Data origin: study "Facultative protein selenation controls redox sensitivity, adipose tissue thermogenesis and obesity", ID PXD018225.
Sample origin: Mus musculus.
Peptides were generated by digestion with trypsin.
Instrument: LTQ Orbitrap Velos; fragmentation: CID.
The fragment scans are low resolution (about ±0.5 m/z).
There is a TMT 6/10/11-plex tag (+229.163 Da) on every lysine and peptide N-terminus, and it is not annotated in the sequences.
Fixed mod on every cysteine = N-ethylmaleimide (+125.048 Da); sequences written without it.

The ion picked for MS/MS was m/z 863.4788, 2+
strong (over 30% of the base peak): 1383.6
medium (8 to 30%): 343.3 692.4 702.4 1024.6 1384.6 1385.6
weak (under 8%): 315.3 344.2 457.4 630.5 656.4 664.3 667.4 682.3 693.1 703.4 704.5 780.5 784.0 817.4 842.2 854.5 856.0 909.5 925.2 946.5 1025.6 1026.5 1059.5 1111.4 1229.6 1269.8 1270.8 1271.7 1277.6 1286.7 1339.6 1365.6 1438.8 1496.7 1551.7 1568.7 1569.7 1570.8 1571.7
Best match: IPGGIIEDSCVLR
P(correct): 99%
Chemical formula: C73[13C]4H129N18[15N]O23S
Calculated mass: 1724.9334 Da
Backbone bonds with an ion: 9 of 12
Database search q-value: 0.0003
Protein's organism: Mus musculus
Neutral mass: 1724.943 Da
Peak assignments: 702.4 [y5], 817.4 [y6], 946.5 [y7], 1059.5 [y8], 1229.6 [y10], 1286.7 [y11], 1383.6 [y12], 692.4 [y12²⁺], 343.3 [b1], 667.4 [b5], 780.5 [b6], 909.5 [b7], 1024.6 [b8], 1339.6 [b10], 1438.8 [b11], 315.3 [a1], 854.5 [prec-H2O²⁺], 703.4 [y5 13C], 1025.6 [b8 13C], 1384.6 [y12 13C]